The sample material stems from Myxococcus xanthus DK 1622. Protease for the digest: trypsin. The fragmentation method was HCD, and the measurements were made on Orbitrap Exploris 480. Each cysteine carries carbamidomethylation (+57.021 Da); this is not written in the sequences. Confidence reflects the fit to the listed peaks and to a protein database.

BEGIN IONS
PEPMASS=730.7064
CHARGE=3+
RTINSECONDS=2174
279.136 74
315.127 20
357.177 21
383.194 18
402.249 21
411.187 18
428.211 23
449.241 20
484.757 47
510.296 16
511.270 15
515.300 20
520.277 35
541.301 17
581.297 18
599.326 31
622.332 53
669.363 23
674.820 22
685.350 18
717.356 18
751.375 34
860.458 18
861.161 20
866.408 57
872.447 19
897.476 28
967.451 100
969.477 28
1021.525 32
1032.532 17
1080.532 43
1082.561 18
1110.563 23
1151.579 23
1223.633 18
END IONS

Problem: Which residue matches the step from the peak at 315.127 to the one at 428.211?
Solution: It works out to 113.084, which fits leucine or isoleucine (L/I) (residue mass 113.084).

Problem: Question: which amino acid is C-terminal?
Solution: Arginine (R)

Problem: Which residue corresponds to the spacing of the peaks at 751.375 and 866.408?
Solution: The interval measures 115.033 and matches aspartate (D), residue mass 115.027.

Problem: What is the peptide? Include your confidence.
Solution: QDALLGALDAAALTDEGYGVAR
Assignment confidence: 0.99

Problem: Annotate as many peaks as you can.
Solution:
m/z 315.127: b(3)
m/z 357.177: int(GALD)
m/z 402.249: y(4)
m/z 411.187: b(4)-NH3
m/z 428.211: b(4)
m/z 541.301: b(5)
m/z 581.297: b(6)-NH3
m/z 622.332: y(6)
m/z 669.363: b(7)
m/z 751.375: y(7)
m/z 866.408: y(8)
m/z 897.476: b(9)
m/z 967.451: y(9)
m/z 1021.525: b(11)-H2O
m/z 1080.532: y(10)
m/z 1110.563: b(12)
m/z 1151.579: y(11)

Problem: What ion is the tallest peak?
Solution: The signal at m/z 967.451 is annotated y(9): the last 9 residues (TDEGYGVAR), charge 1+.

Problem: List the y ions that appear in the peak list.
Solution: y4, y6, y7, y8, y9, y10 and y11.